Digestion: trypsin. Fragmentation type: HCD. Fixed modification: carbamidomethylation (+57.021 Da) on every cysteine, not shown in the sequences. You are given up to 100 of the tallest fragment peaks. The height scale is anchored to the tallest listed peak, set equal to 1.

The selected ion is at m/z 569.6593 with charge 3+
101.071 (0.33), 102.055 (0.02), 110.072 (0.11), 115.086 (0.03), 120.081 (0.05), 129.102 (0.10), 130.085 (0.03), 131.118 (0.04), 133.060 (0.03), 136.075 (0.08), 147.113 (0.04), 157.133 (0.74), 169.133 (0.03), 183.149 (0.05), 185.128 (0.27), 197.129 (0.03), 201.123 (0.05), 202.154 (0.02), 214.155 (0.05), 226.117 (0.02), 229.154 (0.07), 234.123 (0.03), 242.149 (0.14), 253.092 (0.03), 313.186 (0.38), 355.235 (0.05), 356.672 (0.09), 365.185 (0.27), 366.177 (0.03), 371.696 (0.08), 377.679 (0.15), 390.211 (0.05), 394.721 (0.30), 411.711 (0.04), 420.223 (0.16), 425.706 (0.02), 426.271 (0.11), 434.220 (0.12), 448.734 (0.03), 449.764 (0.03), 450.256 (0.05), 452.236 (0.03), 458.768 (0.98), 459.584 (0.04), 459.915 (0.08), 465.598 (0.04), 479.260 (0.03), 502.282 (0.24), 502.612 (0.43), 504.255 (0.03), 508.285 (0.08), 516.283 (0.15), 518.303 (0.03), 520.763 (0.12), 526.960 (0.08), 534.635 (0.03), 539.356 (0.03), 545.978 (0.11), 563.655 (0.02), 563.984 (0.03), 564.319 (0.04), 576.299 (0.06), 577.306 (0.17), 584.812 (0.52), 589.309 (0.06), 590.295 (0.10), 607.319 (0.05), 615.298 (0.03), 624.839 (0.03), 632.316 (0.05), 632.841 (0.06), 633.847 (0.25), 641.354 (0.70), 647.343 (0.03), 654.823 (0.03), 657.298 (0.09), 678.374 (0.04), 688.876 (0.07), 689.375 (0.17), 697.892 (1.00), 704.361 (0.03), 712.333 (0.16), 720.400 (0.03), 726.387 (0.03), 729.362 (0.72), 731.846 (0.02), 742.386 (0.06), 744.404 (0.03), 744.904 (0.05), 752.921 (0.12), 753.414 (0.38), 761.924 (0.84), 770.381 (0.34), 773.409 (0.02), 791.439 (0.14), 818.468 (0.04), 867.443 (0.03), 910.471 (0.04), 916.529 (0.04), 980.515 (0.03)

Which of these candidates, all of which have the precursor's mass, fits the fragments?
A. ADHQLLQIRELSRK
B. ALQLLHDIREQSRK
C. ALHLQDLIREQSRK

The answer is ALQLLHDIREQSRK, option B. Matched b and y ions: 2 for A, 16 for B and 9 for C.

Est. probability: 0.99
What each peak is: {"y11++": 697.892, "y7++": 458.768, "y12++": 761.924, "a2+": 157.133, "y10++": 641.354, "y9++": 584.812, "y12-NH3++": 753.414, "b3+": 313.186, "imm Q": 101.071, "b2+": 185.128, "y8++": 516.283, "int. LQ": 242.149, "b7+": 791.439, "y12-H2O++": 752.921, "imm H": 110.072, "b4+": 426.271, "y13+++": 545.978, "y1-H2O+": 129.102, "y12+++": 508.285, "y9-NH3++": 576.299, "y10-NH3++": 632.841, "int. LQ-CO": 214.155, "y7-NH3++": 450.256, "int. LQL": 355.235, "y13++": 818.468, "y7+": 916.529, "p-NH3+++ M+1": 564.319, "y11+++": 465.598, "y1+": 147.113, "int. HD": 253.092, "y1-NH3+": 130.085, "p-NH3+++": 563.984, "y5+": 647.343, "b5+": 539.356, "y7-H2O++": 449.764, "int. LLHD": 479.260, "y4+": 518.303, "int. LHD": 366.177, "p-H2O+++": 563.655, "imm E": 102.055}
Likely interfering peptide: YLHENLPIPQRNTN [z=3] - y1+ 133.060, y4+ 504.255, b5+ 657.298, y6+ 729.362, b6+ 770.381, b8+ 980.515